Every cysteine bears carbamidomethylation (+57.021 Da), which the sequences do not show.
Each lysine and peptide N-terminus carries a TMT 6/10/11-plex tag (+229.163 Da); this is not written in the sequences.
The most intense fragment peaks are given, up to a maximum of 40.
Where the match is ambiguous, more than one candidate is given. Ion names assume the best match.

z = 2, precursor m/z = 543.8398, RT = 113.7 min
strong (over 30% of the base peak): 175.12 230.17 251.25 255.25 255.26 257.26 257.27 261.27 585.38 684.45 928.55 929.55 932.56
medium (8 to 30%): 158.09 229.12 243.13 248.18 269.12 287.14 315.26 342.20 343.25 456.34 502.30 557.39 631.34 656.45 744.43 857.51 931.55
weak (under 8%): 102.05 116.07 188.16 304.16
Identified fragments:
- 175.12: y1 +R
- 304.16: y2 +E
- 502.30: y4 +VV
- 631.34: y5 +Q[Deamidated]
- 744.43: y6 +L
- 343.25: b1 +I
- 456.34: b2 +L
- 585.38: b3 +Q[Deamidated]
- 684.45: b4 +V
- 158.09: y1-NH3
- 287.14: y2-NH3
- 315.26: a1
- 557.39: a3
- 656.45: a4
- 342.20: internal LQ[Deamidated]V
- 102.05: imm(E)
- 230.17: cleaved tag
Candidates: {"ILQ[Deamidated]VVER": "very strong, 99%"}
Source protein: Vitellogenin (MGAL_10B083961, A0A8B6F3S5)

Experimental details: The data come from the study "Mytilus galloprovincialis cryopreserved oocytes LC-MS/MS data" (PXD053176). The sample was taken from Mytilus galloprovincialis. The sample: material: oocytes; multiplexed conditions: seawater control, DMSO 1.5 M, ethylene glycol 1.5 M, each cryoprotectant with flash freezing or monitored slow freezing; fraction: 4. Enzyme used for proteolysis: trypsin. The measurements were made on LTQ Orbitrap Elite.